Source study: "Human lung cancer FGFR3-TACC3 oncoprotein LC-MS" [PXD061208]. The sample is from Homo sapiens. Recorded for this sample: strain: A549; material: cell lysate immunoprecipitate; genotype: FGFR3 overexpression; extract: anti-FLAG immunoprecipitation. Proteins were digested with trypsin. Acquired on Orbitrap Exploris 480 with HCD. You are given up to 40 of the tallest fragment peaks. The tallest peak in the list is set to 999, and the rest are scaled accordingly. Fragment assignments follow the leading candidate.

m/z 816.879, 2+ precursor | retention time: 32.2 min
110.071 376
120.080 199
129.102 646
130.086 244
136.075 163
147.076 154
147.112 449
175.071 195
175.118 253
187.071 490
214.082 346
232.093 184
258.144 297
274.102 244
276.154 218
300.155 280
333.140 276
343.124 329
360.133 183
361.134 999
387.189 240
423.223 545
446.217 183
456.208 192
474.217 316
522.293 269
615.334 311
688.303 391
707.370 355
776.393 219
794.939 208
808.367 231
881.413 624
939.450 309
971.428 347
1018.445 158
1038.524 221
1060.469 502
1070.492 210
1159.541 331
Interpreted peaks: y1 at 147.112; y2 at 276.154; y5 at 615.334; b9 at 1018.445; y1-H2O at 129.102; y1-NH3 at 130.086; y2-H2O at 258.144; y3-H2O at 387.189; precursor-NH3^2+ at 808.367; imm(H) at 110.071; imm(F) at 120.080; imm(Y) at 136.075
Putative IDs:
1. DNFHGYNGIPIEEK	weak
Precursor neutral mass: 1631.743 Da